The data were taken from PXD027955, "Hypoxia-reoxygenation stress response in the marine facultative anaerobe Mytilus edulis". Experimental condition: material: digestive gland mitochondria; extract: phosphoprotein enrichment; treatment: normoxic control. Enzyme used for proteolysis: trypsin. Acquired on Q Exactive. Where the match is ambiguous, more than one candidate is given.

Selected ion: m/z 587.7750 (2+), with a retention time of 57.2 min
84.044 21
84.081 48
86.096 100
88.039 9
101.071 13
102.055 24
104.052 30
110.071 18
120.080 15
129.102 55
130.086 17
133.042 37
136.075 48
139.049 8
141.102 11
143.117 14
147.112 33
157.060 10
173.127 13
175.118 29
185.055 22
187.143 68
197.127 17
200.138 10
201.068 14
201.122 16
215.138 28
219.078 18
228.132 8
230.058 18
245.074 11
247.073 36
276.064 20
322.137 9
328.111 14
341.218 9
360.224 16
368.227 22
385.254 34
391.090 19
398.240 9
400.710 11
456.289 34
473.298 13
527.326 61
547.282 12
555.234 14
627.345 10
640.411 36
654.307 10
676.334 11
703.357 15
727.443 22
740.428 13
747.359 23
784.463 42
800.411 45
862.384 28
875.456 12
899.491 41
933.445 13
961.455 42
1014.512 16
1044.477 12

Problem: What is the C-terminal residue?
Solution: Arginine, written R.

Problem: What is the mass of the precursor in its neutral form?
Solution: A neutral mass of 1173.535 Da follows from (m/z − 1.00728) × 2.

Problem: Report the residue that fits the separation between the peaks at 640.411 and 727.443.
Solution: Gap 87.032: serine (S), residue mass 87.032.

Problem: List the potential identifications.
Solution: C[+57.0215]DDGSLAAPIR, 90%

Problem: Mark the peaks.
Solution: imm. L/I (86.096) | y5 (527.326) | y8 (784.463) | y9 (899.491) | a1 (133.042) | y6 (640.411) | y4 (456.289) | y3 (385.254) | y1 (175.118) | y3-NH3 (368.227) | y7 (727.443) | b2 (276.064) | b3 (391.090) | y10 (1014.512) | imm. D (88.039)

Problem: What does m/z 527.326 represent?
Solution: The peak at m/z 527.326 is assigned to y5, which represents the last 5 residues (AAPIR), charge 1+.